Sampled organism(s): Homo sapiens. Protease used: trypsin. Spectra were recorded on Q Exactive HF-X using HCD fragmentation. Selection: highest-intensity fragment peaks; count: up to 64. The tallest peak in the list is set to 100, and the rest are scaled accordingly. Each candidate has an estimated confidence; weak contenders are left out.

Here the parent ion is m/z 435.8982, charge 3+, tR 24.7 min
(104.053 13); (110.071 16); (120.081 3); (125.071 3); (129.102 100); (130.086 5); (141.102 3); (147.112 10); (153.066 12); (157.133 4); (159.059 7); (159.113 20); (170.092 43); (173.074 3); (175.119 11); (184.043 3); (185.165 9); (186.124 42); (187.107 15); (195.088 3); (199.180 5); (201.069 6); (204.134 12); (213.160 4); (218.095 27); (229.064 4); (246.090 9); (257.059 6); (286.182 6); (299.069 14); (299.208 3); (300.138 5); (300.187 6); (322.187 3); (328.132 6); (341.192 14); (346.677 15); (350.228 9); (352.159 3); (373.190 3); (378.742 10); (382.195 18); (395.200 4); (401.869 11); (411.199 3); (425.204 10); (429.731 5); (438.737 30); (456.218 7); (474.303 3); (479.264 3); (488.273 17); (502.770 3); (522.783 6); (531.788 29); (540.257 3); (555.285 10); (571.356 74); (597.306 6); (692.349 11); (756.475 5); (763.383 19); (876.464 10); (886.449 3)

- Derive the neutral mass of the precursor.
  The m/z less the proton mass (1.00728), all multiplied by 3, is 1304.673 Da.

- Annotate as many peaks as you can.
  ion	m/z
y1-H2O	129.102
y2-H2O	186.124
y8^2+	438.737
y7	763.383
y7^2+	382.195
y9^2+	488.273
H immonium	110.071
y6^2+	346.677
y2-NH3	187.107
y3	341.192
y2	204.134
y6	692.349
y1	147.112
y8	876.464
y5	555.285
y4	456.218
b6-NH3	597.306
y1-NH3	130.086
y8-H2O^2+	429.731
y9-H2O^2+	479.264
y7-H2O^2+	373.190
int(LAH)	322.187
int(HVD)	352.159

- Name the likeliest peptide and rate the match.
  1) NICVLAHVDHGK: highly likely, 90%